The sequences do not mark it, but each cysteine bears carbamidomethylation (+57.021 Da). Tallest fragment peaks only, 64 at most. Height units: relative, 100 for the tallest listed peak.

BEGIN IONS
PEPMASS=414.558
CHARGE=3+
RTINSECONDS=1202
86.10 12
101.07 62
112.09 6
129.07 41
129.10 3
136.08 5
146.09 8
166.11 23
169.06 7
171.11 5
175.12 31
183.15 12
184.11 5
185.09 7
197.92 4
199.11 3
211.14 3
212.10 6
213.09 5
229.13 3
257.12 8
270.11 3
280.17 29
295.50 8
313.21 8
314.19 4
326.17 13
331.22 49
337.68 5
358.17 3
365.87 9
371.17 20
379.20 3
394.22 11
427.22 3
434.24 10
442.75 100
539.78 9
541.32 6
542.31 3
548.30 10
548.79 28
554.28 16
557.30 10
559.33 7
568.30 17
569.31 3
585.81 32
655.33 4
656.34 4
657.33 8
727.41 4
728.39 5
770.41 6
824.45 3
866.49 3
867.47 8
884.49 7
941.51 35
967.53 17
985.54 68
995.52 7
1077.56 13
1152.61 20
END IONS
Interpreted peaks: 442.75: y7++ | 985.54: y8 | 101.07: a2 | 331.22: y2 | 129.07: b2 | 585.81: y10++ | 175.12: y1 | 280.17: y4++ | 548.79: y9-NH3++ | 166.11: y2++ | 1152.61: y10-H2O | 967.53: y8-H2O | 554.28: int(PLDID) | 326.17: int(PLD) | 183.15: int(PL-CO) | 86.10: imm L/I | 394.22: y6++ | 548.30: y9-H2O++ | 434.24: y7-NH3++ | 557.30: y9++ | 657.33: y5-NH3 | 867.47: y7-NH3 | 257.12: b3 | 313.21: y2-H2O | 884.49: y7 | 559.33: y4 | 112.09: imm R-NH3 | 541.32: y4-H2O | 770.41: y6-NH3 | 337.68: y5++ | 171.11: int(TP-CO) | 656.34: y5-H2O | 314.19: y2-NH3 | 358.17: b4 | 427.22: int(TPLD) | 542.31: y4-NH3 | 211.14: int(PL) | 199.11: int(TP) | 866.49: y7-H2O | 229.13: a3
Peptide call: AGQTPLDIDRR [confident]
Mods: none | Molecular formula: C51H88N18O18 | Theoretical neutral mass: 1240.6524 Da | Matched intensity: 78% | Backbone bonds with an ion: 9 of 10 | Taxon: Sordaria macrospora | Precursor neutral mass: 1240.652 Da | Stretches of unproven order: I8-D9

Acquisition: Origin (species): Sordaria macrospora. Sample details: strain: R19027 (wild type); genotype: wild type; genome: PRJNA391581; material: mycelium; time: 7 days; medium: BMM liquid medium; method: trypsin digestion, pH 8. Cleavage enzyme: trypsin.